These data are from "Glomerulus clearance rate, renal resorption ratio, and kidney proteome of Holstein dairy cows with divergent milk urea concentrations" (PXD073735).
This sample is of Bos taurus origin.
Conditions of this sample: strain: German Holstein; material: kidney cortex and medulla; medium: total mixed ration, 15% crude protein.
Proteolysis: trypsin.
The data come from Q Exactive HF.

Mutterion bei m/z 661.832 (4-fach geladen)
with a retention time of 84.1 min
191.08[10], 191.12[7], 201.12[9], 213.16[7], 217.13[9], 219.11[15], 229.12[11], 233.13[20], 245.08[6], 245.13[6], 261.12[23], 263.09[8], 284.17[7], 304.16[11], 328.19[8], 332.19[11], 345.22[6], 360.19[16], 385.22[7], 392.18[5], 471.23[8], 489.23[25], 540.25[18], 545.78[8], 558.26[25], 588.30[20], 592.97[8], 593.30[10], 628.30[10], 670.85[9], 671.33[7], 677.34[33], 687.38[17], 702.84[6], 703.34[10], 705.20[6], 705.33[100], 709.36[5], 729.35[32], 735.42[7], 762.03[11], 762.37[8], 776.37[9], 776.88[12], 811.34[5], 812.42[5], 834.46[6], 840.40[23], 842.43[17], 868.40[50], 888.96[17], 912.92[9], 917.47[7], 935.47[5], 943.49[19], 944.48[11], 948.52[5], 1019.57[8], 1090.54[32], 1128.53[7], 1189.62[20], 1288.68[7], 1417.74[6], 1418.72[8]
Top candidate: RGQESFYPYVEVVFTITNETHK
P(correct): 99%
Alternatives: none
Molecular formula: C121H178N30O37
Intensity explained: 69%
Bond coverage: 15 of 21
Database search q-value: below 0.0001
Protein match: 5-hydroxyisourate hydrolase (URAH, A0A3Q1MKT2)
Residues: 248-269
Organism: Bos taurus
Stretches of unproven order: R1-E4, P8-Y9, N18-E19, H21-K22
Interpreted peaks:
* 201.12 = int. VE-CO
* 229.12 = int. VE
* 233.13 = int. YP-CO
* 261.12 = int. YP
* 284.17 = y2
* 328.19 = int. VEV
* 360.19 = int. PYV
* 385.22 = y3
* 392.18 = int. YVE
* 471.23 = b4
* 489.23 = int. PYVE
* 540.25 = b5-H2O
* 545.78 = y9^2
* 558.26 = b5
* 588.30 = int. PYVEV
* 592.97 = y15^3
* 593.30 = y15^3 M+1
* 628.30 = y5
* 677.34 = a6
* 705.33 = b6
* 709.36 = y12^2
* 729.35 = y6
* 840.40 = a7
* 842.43 = y7
* 868.40 = b7
* 888.96 = y15^2
* 943.49 = y8
* 1090.54 = y9
* 1128.53 = b9
* 1189.62 = y10
* 1288.68 = y11
* 1417.74 = y12